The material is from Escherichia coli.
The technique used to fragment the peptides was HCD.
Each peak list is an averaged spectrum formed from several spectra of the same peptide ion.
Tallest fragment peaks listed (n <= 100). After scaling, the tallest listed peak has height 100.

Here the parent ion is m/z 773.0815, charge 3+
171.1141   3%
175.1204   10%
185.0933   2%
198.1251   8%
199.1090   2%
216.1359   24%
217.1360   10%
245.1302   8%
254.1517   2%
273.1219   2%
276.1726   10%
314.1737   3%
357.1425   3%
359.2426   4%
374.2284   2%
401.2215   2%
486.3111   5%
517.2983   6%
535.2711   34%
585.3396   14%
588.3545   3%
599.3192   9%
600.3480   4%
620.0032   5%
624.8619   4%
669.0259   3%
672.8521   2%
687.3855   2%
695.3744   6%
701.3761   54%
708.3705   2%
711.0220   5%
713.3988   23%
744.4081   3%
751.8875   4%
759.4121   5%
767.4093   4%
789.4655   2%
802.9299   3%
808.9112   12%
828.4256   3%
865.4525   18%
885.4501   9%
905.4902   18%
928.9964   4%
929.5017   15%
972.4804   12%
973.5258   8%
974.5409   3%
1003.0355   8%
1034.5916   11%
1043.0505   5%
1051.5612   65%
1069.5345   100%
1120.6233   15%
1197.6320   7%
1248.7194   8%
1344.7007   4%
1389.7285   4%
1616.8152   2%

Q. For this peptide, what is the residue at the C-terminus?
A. It is arginine (R).

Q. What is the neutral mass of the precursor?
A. The value is 2316.223 Da, the product of (m/z − 1.00728) and 3.

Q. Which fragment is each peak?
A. 175.1204 -> y1 +R, 359.2426 -> y3 +AI, 585.3396 -> y5 +PE, 713.3988 -> y6 +Q, 828.4256 -> y7 +D, 885.4501 -> y8 +G, 972.4804 -> y9 +S, 1069.5345 -> y10 +P, 535.2711 -> y10^2+, 1197.6320 -> y11 +K, 599.3192 -> y11^2+, 1344.7007 -> y12 +F, 672.8521 -> y12^2+, 708.3705 -> y13^2+ +A, 751.8875 -> y14^2+ +S, 1616.8152 -> y15 +N, 808.9112 -> y15^2+, 865.4525 -> y16^2+ +L, 929.5017 -> y17^2+ +K, 1003.0355 -> y18^2+ +F, 669.0259 -> y18^3+, 1051.5612 -> y19^2+ +P, 701.3761 -> y19^3+, 216.1359 -> b2 +SK, 588.3545 -> b5 +PFK, 1120.6233 -> b10, 1248.7194 -> b11 +K, 624.8619 -> b11^2+, 802.9299 -> b15^2+, 1043.0505 -> y19-NH3^2+, 198.1251 -> b2-H2O, 199.1090 -> b2-NH3, 767.4093 -> precursor-NH3^3+, 185.0933 -> internal PS, 217.1360 -> internal PF-CO, 245.1302 -> internal PF, 273.1219 -> internal NSA, 276.1726 -> internal FK, 314.1737 -> internal EAI, 357.1425 -> internal PSGD, 486.3111 -> internal PFKL, 600.3480 -> internal PFKLN, 687.3855 -> internal PFKLNS

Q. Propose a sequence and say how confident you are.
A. SKPFKLNSAFKPSGDQPEAIR - 0.99